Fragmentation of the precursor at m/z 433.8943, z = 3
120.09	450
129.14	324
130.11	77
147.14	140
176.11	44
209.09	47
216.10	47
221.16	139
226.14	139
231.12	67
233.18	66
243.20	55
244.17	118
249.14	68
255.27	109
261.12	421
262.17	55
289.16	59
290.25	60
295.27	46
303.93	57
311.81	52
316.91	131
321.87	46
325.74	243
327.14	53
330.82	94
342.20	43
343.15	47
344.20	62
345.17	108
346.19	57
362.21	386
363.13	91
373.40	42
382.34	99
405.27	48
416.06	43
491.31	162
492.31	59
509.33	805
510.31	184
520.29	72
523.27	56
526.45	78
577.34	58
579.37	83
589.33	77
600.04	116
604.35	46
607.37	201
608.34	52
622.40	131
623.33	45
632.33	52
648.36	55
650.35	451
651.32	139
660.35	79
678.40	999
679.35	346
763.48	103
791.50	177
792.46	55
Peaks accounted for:
147.14 → y1 +K
261.12 → y2 +N
362.21 → y3 +T
509.33 → y4 +F
255.27 → y4^2
622.40 → y5 +I
311.81 → y5^2
526.45 → y9^2
600.04 → y10^2 +F
249.14 → b2 +TF
405.27 → b3 +R
607.37 → b5 +DS
678.40 → b6 +A
791.50 → b7 +I
577.34 → b10^2 +FTN
129.14 → y1-H2O
243.20 → y2-H2O
244.17 → y2-NH3
344.20 → y3-H2O
491.31 → y4-H2O
604.35 → y5-H2O
231.12 → b2-H2O
589.33 → b5-H2O
660.35 → b6-H2O
330.82 → b6-H2O^2
221.16 → a2
763.48 → y7-NH3 or a7
120.09 → imm. F
363.13 → y3 isotope
510.31 → y4 isotope
608.34 → b5 isotope
623.33 → y5 isotope
679.35 → b6 isotope
792.46 → b7 isotope
Ranking:
- TFRDSAIFTNK 99%
Modified residues: none | Chemical formula: C58H90N16O18 | Error: -0.6 ppm | Share of listed intensity explained: 71% | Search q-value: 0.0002 | Species: Ruminiclostridium cellulolyticum

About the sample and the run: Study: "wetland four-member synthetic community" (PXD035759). Enzyme used for proteolysis: trypsin. Acquisition: HCD on LTQ Orbitrap Elite. MS2 resolution: low (0.5 m/z tolerance).